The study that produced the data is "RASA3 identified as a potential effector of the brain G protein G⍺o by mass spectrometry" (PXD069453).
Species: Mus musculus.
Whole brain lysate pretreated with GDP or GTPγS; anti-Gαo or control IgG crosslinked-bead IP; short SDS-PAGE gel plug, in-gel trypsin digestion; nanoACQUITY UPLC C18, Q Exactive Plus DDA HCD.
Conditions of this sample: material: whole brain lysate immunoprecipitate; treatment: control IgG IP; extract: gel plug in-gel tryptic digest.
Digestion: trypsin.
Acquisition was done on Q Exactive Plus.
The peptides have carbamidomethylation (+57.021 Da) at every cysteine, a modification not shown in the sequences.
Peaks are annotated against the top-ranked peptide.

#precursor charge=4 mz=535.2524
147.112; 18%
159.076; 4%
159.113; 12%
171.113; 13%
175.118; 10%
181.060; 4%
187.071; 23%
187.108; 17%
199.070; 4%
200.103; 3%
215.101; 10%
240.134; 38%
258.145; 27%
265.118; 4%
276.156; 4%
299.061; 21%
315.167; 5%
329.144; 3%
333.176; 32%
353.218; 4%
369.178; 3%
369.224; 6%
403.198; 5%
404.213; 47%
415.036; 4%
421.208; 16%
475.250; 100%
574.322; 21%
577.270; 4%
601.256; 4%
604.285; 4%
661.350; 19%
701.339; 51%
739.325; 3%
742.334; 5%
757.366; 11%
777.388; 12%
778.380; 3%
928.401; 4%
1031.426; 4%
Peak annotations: y1 = 147.11 | internal GE-CO = 159.08 | internal SV-CO = 159.11 | internal IG = 171.11 | internal GE = 187.07 | internal SV = 187.11 | internal AAG = 200.10 | b2-H2O = 240.13 | b2 = 258.15 | y2 = 276.16 | y3-H2O = 315.17 | internal AAGE = 329.14 | y3 = 333.18 | b3-H2O = 403.20 | y4 = 404.21 | b3 = 421.21 | y5 = 475.25 | y6 = 574.32 | y7 = 661.35 | b12^2+ = 739.33 | internal PCHSFI = 742.33
Best match: EKYPCHSFIGEESVAAGEK
Confidence in the match: 99%
Competing matches: none close
Mods: only the fixed ones | Formula: C93H140N24O32S | Theoretical neutral mass: 2136.9786 Da | Mass error: +0.9 ppm | Intensity explained: 71% | Bond coverage: 9 of 18 | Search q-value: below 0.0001 | Protein match: Inositol monophosphatase 1 (Impa1, O55023) | Residues: 60-78 | Residues the ladder does not order: E1-K2, P4-E12